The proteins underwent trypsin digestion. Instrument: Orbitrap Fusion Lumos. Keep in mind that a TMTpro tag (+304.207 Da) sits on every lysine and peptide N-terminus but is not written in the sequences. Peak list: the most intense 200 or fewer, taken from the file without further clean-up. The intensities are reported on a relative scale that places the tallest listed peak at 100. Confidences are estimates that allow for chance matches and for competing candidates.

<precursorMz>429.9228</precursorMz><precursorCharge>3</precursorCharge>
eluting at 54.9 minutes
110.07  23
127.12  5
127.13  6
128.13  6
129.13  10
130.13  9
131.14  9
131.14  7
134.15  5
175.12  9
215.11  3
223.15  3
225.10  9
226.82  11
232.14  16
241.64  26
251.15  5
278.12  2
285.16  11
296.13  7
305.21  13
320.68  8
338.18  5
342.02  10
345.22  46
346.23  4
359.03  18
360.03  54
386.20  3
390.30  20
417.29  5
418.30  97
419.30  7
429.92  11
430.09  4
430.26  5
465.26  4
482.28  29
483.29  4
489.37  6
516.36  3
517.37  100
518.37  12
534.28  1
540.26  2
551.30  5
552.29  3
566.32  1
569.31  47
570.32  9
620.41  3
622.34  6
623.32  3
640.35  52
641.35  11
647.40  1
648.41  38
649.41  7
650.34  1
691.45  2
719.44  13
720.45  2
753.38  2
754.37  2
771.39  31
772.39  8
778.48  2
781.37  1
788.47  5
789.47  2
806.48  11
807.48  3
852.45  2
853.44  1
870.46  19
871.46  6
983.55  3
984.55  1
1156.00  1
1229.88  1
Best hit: LVMASHLGR
Confidence: fairly high, 85%
Lower-ranked matches: IVMASHLGR [very low, 10%]
Modified residues: only the fixed ones; Calculated monoisotopic mass: 1286.7454 Da; Intensity explained: 87%; Bonds covered: 8 of 8; Protein match: Phosphoglycerate kinase (pgk, P62410); Taxon: Bdellovibrio bacteriovorus; Neutral mass: 1286.747 Da
Peak annotations, assuming the first: y1 at 175.12, y2 at 232.14, y3 at 345.22, y4 at 482.28, y4++ at 241.64, y5 at 569.31, y5++ at 285.16, y6 at 640.35, y6++ at 320.68, y7 at 771.39, y7++ at 386.20, y8 at 870.46, b1 at 418.30, b2 at 517.37, b3 at 648.41, b4 at 719.44, b5 at 806.48, y2-NH3 at 215.11, y4-NH3 at 465.26, y5-H2O at 551.30, y5-NH3 at 552.29, y6-H2O at 622.34, y6-NH3 at 623.32, y7-H2O at 753.38, y8-H2O at 852.45, y8-NH3 at 853.44, b5-H2O at 788.47, a1 at 390.30, a2 at 489.37, a3 at 620.41, a4 at 691.45, a5 at 778.48, precursor+++ at 429.92, internal HL-CO at 223.15, internal SH at 225.10, internal HL at 251.15, internal ASH-H2O at 278.12, internal ASH at 296.13, internal SHL at 338.18, Imm-H at 110.07, tag ion at 305.21, reporter ion at 127.12, reporter ion at 127.13, reporter ion at 128.13, reporter ion at 129.13, reporter ion at 130.13, reporter ion at 131.14, reporter ion at 131.14, reporter ion at 134.15, y3 iso1 at 346.23, b1 iso1 at 419.30, precursor+++ iso1 at 430.26, y4 iso1 at 483.29, b2 iso1 at 518.37, y5 iso1 at 570.32, y6 iso1 at 641.35, b3 iso1 at 649.41, b4 iso1 at 720.45, y7 iso1 at 772.39, b5-H2O iso1 at 789.47, b5 iso1 at 807.48, y8 iso1 at 871.46